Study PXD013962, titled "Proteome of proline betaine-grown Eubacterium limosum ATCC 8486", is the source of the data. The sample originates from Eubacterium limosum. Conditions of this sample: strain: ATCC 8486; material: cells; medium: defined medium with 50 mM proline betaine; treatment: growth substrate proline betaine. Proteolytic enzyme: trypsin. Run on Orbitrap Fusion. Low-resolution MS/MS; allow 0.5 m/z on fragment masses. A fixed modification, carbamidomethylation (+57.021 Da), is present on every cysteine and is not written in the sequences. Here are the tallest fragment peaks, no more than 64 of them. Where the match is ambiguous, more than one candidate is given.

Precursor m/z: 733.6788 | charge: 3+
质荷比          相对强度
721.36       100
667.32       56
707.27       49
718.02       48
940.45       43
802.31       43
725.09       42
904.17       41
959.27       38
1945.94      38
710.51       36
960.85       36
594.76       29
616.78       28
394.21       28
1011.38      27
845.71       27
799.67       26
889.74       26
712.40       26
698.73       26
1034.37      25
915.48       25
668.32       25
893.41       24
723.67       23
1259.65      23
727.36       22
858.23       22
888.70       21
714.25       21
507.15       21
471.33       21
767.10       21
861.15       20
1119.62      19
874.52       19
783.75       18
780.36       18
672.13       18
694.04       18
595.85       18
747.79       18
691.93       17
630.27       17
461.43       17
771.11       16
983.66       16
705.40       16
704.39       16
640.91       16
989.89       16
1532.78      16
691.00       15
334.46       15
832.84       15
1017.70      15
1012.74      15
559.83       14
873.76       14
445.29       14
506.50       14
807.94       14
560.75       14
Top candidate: IGYLDLAAANDAACICLCSK (secure, 99%)
Monoisotopic mass: 2198.0170 Da; Share of listed intensity explained: 29%; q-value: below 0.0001; Species: Eubacterium limosum; Order taken from the database: I1-A7, N10-A12, S19-K20
Ion assignments:
334.46 y5++ or b3
394.21 y3
506.50 y8++
507.15 y4
594.76 b12++
630.27 b13++
667.32 y5
668.32 y5 isotope
691.93 y12++
710.51 b14++
727.36 y13++
767.10 b15++
780.36 y6
888.70 b9
940.45 y7
983.66 b18++
1011.38 y8
1259.65 b13
1532.78 b15